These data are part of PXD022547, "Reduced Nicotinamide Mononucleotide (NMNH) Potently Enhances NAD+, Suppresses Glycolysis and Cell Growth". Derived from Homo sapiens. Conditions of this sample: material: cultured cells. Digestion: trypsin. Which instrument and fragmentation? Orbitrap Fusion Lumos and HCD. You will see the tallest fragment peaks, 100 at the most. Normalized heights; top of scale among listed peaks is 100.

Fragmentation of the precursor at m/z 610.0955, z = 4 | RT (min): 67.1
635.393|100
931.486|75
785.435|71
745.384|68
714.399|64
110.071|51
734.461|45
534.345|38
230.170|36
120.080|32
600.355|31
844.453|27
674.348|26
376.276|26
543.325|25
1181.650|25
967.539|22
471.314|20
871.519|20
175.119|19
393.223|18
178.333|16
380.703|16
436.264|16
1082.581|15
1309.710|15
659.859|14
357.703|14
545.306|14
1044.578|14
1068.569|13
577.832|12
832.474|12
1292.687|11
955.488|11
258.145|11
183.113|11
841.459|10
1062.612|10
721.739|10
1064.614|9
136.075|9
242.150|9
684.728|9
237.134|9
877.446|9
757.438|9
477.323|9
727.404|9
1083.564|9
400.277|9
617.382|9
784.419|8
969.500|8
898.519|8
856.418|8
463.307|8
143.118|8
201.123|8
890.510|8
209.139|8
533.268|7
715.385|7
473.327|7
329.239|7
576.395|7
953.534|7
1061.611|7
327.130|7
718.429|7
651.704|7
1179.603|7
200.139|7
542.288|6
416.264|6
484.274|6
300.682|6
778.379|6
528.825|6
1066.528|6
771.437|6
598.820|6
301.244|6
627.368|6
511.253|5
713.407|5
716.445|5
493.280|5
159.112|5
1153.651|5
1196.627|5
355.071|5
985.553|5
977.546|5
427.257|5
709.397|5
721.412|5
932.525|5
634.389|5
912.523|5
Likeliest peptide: SGLQVEDLDRLNIIHVTGTK(+229.16)
Confidence: firm, 98%
PTMs: a TMT 6/10/11-plex tag on K20
Precursor error: -0.4 ppm
Backbone bonds with an ion: 10 of 19
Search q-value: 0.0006
Observed mass: 2436.353 Da
Explained peaks: 376.276 is y1 | 477.323 is y2 | 534.345 is y3 | 635.393 is y4 | 734.461 is y5 | 871.519 is y6 | 436.264 is y6²⁺ | 912.523 is y14²⁺ | 651.704 is y15³⁺ | 684.728 is y16³⁺ | 258.145 is b3 | 617.382 is y4-H2O | 716.445 is y5-H2O | 427.257 is y6-H2O²⁺ | 110.071 is imm. H | 230.170 is whole tag